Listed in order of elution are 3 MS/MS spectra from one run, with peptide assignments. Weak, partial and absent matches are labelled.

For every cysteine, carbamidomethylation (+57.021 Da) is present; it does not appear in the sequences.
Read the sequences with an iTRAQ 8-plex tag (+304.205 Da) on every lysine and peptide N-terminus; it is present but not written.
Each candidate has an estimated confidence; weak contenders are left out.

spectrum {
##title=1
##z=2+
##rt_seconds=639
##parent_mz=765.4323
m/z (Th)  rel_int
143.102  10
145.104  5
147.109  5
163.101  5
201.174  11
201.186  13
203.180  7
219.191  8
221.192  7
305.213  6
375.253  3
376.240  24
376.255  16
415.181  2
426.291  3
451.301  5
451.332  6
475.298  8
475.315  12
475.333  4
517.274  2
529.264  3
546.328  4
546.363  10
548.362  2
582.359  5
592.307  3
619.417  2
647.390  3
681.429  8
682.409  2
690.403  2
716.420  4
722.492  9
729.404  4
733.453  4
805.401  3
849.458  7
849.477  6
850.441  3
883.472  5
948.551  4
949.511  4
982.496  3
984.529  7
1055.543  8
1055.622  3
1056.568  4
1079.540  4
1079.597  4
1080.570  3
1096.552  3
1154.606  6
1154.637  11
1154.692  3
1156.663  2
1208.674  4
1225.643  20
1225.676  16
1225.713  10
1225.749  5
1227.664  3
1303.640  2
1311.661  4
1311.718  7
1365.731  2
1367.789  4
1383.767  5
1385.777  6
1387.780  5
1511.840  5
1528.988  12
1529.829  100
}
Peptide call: AVATSDVMK
Conf.: 0.70
Also possible: none
Interpreted peaks: 305.21 -> whole tag | 376.26 -> b1 | 475.32 -> b2 | 546.36 -> b3 | 582.36 -> y2 | 681.43 -> y3 | 716.42 -> b5-H2O | 849.46 -> b6 | 883.47 -> y5 | 984.53 -> y6 | 1154.64 -> y8

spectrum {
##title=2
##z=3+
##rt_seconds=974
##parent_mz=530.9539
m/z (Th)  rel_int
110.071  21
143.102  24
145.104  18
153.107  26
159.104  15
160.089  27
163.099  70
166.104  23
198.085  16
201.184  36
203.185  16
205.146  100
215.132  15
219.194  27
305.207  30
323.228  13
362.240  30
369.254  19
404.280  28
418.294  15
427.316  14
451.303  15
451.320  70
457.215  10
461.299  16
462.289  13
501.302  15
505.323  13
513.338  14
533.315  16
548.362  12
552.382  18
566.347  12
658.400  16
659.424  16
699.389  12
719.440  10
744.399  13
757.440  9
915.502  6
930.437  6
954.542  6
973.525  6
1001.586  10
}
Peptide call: none found

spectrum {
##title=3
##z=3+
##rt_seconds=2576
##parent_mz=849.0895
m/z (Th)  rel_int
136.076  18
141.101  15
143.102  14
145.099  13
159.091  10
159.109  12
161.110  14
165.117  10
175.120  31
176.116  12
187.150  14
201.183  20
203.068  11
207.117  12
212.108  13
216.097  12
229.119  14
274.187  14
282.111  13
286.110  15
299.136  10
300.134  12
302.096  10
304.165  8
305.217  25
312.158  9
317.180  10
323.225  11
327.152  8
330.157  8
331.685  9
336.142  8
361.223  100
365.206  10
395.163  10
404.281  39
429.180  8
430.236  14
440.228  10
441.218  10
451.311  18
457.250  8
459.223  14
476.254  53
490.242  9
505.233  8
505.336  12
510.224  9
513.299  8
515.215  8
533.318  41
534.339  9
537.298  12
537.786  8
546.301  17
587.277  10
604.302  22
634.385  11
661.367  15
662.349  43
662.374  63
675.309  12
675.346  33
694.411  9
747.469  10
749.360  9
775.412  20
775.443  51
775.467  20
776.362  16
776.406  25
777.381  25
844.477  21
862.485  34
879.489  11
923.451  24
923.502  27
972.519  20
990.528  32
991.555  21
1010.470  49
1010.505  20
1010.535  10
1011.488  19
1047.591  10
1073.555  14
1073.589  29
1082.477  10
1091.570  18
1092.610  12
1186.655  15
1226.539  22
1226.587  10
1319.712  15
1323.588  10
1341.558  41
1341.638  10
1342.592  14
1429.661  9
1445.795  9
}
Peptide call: none found

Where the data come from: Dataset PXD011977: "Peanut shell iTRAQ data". Organism: Arachis hypogaea. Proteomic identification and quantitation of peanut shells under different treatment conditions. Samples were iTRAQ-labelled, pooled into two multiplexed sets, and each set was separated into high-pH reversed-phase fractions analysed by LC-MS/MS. Sample details: run type: fraction series; material: shell; extract: high-pH reversed-phase peptide fraction; itraq channels: mixed treatment conditions. Proteins were proteolysed with trypsin. What were the spectra measured on? TripleTOF 5600.